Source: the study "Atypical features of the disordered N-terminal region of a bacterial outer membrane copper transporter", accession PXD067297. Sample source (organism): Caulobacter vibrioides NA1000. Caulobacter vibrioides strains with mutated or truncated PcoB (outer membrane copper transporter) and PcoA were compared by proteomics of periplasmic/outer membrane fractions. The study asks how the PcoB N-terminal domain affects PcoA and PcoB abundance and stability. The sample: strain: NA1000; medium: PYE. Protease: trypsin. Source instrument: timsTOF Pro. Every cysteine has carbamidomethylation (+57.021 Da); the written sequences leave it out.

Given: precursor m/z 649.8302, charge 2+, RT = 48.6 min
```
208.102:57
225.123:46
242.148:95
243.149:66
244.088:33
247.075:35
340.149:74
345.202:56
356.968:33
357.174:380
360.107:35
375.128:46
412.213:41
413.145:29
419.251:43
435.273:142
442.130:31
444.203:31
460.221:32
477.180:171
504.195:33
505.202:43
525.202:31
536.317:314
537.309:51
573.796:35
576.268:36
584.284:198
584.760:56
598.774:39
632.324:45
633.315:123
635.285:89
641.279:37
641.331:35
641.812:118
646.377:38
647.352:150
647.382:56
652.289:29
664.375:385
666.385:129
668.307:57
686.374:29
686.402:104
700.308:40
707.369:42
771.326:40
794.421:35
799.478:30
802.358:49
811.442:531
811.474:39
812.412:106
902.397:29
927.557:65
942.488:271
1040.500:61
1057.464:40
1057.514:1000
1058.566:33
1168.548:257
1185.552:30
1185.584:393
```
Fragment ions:
| m/z | ion |
|---|---|
| 1057.514 | y8 |
| 811.442 | y6 |
| 1185.584 | y9 |
| 664.375 | y5 |
| 357.174 | b3 |
| 536.317 | y4 |
| 942.488 | y7 |
| 1168.548 | y9-NH3 |
| 584.284 | y9-H2O(2+) |
| 647.352 | y5-NH3 |
| 435.273 | y3 |
| 242.148 | b2 |
| 635.285 | b5 |
| 340.149 | b3-NH3 |
| 1040.500 | y8-NH3 |
| 225.123 | b2-NH3 |
| 646.377 | y5-H2O |
| 641.331 | precursor-NH3(2+) |
| 247.075 | internal-DM |
| 794.421 | y6-NH3 |
Suggested sequence: LQDMFQTFLR (very strong)
Mods: none
Formula: C59H91N15O16S
Monoisotopic mass: 1297.6489 Da
Precursor error: -2.3 ppm
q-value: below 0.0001
Source protein: Flagellar FliL protein (fliL, B8GXB6)
Organism: Caulobacter vibrioides